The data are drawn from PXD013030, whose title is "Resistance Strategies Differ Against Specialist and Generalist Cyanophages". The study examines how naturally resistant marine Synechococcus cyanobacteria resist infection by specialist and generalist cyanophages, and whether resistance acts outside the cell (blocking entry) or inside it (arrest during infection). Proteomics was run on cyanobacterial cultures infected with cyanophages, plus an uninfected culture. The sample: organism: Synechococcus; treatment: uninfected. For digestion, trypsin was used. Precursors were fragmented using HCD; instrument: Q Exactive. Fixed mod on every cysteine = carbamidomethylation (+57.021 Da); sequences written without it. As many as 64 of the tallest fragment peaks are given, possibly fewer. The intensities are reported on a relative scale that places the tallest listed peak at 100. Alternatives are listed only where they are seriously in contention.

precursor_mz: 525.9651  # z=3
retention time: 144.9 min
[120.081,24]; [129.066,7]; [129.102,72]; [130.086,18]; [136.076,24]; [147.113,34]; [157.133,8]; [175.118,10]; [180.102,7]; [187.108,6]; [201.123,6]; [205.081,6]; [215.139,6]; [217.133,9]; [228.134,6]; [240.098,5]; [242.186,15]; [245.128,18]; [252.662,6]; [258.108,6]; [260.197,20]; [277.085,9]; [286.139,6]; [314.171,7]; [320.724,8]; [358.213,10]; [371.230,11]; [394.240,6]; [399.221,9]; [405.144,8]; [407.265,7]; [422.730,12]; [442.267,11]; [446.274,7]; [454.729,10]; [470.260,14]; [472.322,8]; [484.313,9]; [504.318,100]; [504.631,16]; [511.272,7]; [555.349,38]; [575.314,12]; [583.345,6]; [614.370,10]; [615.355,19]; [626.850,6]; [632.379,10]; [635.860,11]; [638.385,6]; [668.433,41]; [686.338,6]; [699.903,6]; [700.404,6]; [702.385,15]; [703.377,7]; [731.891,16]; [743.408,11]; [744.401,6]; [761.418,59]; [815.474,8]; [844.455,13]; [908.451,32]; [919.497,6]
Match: LKELALM[Oxidation]EQPFIK
Reliability: confident, 99%
Modified residues: oxidation on M7; Formula: C73H122N16O20S; Precursor mass error: -0.5 ppm; Intensity explained: 72%
Peak labels: 120.081 imm F; 129.102 y1-H2O; 130.086 y1-NH3; 147.113 y1; 217.133 PF-CO internal; 240.098 EQ-H2O internal; 242.186 b2; 245.128 PF internal; 252.662 y4²⁺; 258.108 EQ internal; 260.197 y2; 277.085 M[Oxidation]E internal; 314.171 ELA internal; 358.213 PFI internal; 371.230 b3; 405.144 M[Oxidation]EQ internal; 407.265 y3; 422.730 y7-CH4SO²⁺; 442.267 KELA internal; 454.729 y7²⁺; 484.313 b4; 504.318 y4; 504.631 p-CH4SO³⁺; 511.272 y8²⁺; 555.349 b5; 615.355 y5-NH3; 632.379 y5; 668.433 b6; 743.408 y6-H2O; 761.418 y6; 815.474 b7; 844.455 y7-CH4SO; 908.451 y7